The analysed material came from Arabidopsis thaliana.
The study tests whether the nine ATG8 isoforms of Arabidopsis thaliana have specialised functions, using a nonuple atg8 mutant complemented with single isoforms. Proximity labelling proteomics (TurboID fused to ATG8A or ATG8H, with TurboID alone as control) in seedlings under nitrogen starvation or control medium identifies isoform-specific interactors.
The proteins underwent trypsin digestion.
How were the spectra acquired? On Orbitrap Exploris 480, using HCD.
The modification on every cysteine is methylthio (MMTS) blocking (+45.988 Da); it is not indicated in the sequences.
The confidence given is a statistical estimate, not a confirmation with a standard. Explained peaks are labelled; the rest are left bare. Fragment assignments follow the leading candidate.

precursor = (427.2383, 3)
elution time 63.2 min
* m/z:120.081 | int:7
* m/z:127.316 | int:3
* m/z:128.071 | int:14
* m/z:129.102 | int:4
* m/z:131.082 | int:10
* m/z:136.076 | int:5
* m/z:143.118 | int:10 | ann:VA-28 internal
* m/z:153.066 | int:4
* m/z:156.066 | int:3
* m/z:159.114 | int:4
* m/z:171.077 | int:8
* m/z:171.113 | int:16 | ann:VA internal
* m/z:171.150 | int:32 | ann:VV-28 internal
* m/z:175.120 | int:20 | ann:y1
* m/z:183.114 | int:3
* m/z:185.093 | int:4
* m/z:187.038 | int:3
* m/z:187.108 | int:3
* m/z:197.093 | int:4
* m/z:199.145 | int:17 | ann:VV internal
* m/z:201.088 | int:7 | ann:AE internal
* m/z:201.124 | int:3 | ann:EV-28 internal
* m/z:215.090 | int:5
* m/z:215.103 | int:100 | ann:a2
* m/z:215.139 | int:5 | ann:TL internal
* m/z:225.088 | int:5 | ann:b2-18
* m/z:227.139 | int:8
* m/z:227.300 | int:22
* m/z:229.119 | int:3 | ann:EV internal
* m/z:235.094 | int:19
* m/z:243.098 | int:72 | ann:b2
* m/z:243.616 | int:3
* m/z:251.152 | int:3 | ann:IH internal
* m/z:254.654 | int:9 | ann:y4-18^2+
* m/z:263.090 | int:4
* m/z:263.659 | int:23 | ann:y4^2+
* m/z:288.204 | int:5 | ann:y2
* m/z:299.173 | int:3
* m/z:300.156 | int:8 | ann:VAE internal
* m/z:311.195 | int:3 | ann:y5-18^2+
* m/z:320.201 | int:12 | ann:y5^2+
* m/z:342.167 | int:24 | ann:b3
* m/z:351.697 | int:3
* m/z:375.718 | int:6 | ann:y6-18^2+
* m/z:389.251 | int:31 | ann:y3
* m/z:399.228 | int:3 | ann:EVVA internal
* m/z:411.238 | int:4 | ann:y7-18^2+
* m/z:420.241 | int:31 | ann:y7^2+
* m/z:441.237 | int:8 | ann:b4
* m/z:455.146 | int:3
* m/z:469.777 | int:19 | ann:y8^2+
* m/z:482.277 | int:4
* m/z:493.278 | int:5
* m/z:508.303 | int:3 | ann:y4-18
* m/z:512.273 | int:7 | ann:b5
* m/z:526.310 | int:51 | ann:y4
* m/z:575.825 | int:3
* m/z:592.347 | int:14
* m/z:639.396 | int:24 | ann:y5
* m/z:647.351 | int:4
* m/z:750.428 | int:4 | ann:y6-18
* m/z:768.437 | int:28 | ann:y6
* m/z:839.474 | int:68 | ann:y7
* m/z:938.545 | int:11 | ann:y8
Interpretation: (+26)-SEVVAEIHTLR
P(correct): 85%
Precursor mass error: -0.1 ppm
Share of listed intensity explained: 79%
Backbone bonds with an ion: 9 of 10
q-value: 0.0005
Precursor neutral mass: 1278.693 Da
Order taken from the database: S1-E2